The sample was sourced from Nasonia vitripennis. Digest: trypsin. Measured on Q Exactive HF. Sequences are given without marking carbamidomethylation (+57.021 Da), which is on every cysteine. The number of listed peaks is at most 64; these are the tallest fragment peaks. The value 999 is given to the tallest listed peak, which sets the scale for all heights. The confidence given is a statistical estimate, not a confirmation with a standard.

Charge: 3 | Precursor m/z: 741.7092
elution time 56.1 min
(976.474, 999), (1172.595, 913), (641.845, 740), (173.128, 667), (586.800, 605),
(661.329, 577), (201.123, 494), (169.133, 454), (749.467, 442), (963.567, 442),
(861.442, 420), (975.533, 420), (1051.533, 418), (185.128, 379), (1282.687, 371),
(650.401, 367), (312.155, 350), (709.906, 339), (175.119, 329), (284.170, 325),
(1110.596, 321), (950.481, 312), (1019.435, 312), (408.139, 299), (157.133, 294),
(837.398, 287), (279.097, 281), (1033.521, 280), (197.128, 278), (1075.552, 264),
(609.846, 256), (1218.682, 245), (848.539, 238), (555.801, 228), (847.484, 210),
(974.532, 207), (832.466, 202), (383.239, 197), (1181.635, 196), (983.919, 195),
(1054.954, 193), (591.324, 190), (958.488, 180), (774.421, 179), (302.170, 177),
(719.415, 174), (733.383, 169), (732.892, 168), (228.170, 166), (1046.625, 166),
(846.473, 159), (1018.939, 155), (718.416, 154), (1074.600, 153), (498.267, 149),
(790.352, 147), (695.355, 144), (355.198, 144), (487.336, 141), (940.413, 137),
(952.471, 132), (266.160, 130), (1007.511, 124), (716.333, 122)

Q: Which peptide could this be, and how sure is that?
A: VKTYTDELTPVDSIYDVHK
Estimated confidence: 0.99

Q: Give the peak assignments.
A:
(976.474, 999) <y8>, (1172.595, 913) <y10>, (641.845, 740) <?>, (173.128, 667) <?>, (586.800, 605) <y10++>,
(661.329, 577) <y5>, (201.123, 494) <?>, (169.133, 454) <?>, (749.467, 442) <?>, (963.567, 442) <?>,
(861.442, 420) <y7>, (975.533, 420) <?>, (1051.533, 418) <b9>, (185.128, 379) <?>, (1282.687, 371) <?>,
(650.401, 367) <?>, (312.155, 350) <int PVD>, (709.906, 339) <?>, (175.119, 329) <?>, (284.170, 325) <y2>,
(1110.596, 321) <?>, (950.481, 312) <b8>, (1019.435, 312) <?>, (408.139, 299) <?>, (157.133, 294) <?>,
(837.398, 287) <b7>, (279.097, 281) <?>, (1033.521, 280) <b9-H2O>, (197.128, 278) <?>, (1075.552, 264) <y9>,
(609.846, 256) <?>, (1218.682, 245) <?>, (848.539, 238) <?>, (555.801, 228) <?>, (847.484, 210) <?>,
(974.532, 207) <?>, (832.466, 202) <?>, (383.239, 197) <y3>, (1181.635, 196) <?>, (983.919, 195) <?>,
(1054.954, 193) <?>, (591.324, 190) <?>, (958.488, 180) <?>, (774.421, 179) <y6>, (302.170, 177) <?>,
(719.415, 174) <?>, (733.383, 169) <?>, (732.892, 168) <?>, (228.170, 166) <b2>, (1046.625, 166) <?>,
(846.473, 159) <?>, (1018.939, 155) <?>, (718.416, 154) <?>, (1074.600, 153) <?>, (498.267, 149) <y4>,
(790.352, 147) <?>, (695.355, 144) <?>, (355.198, 144) <?>, (487.336, 141) <?>, (940.413, 137) <?>,
(952.471, 132) <?>, (266.160, 130) <y2-H2O>, (1007.511, 124) <?>, (716.333, 122) <?>

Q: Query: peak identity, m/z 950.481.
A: The ion b8 accounts for m/z 950.481: the first 8 residues (VKTYTDEL), charge 1+.

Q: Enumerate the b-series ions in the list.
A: b2, b7, b8 and b9.

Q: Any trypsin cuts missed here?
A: 1 left uncut: after K2.

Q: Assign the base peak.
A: The annotation at m/z 976.474 is y8, which stands for the last 8 residues (DSIYDVHK), charge 1+.